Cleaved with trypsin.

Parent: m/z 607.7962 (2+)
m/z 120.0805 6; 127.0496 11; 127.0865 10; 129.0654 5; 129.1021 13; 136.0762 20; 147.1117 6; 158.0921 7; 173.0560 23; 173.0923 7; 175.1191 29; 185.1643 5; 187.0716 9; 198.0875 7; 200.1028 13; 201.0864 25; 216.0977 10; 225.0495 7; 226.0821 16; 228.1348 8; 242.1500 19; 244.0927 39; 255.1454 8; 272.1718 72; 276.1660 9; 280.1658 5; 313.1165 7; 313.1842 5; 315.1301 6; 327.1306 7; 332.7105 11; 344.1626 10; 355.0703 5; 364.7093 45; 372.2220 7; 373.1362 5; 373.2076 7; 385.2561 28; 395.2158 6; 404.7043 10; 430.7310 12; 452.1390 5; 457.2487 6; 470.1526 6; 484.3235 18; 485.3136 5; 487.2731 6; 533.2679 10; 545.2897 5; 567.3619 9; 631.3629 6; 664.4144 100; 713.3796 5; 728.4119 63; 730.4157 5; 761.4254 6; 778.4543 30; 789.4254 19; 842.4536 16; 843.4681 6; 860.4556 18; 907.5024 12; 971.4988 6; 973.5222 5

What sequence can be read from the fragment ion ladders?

Precursor m/z = 607.7962, charge = 2+, neutral mass = 1213.578 Da.

y ions read from the C-terminal end; the starting point is water plus a proton (19.018):
y1 175.1191: +156.1013 = R
y2 272.1718: +97.0527 = P
y3 385.2561: +113.0843 = L/I
y4 484.3235: +99.0674 = V
y5 631.3629: +147.0394 = M(+15.99)
y6 728.4119: +97.0490 = P
y7 842.4536: +114.0417 = N
y8 971.4988: +129.0452 = E
How far from the last y ion to MH+? 243.09 = possibly D + Q, or E + N, or G + W (order not shown)

b series, N-terminal residue first, counted from a proton (1.007):
b2 173.0560: +172.0487 = possibly D + G (order not shown)
b3 244.0927: +71.0367 = A
b4 373.1362: +129.0435 = E

Reading, N- to C-terminus: [172.0487 Da]AENPM[Oxidation]VLPR (unresolved stretches are given as masses). Each L may be isoleucine.

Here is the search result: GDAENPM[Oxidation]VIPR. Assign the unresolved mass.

172.0487 Da is GD, whose residues add up to 172.048.
Calculated mass 1213.576 Da; observed 1213.578 Da.

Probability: 99%
Fragment assignments: 175.1191 [y1], 272.1718 [y2], 385.2561 [y3], 484.3235 [y4], 631.3629 [y5], 728.4119 [y6], 364.7093 [y6²⁺], 842.4536 [y7], 971.4988 [y8], 173.0560 [b2], 244.0927 [b3], 373.1362 [b4], 158.0921 [y1-NH3], 255.1454 [y2-NH3], 567.3619 [y5-CH4SO], 664.4144 [y6-CH4SO], 332.7105 [y6-CH4SO²⁺], 778.4543 [y7-CH4SO], 907.5024 [y8-CH4SO], 226.0821 [b3-H2O], 470.1526 [b5-NH3], 216.0977 [a3], 173.0923 [internal-AE-CO], 187.0716 [internal-DA], 201.0864 [internal-AE], 315.1301 [internal-AEN], 344.1626 [internal-PM[Oxidation]V], 457.2487 [internal-PM[Oxidation]VI]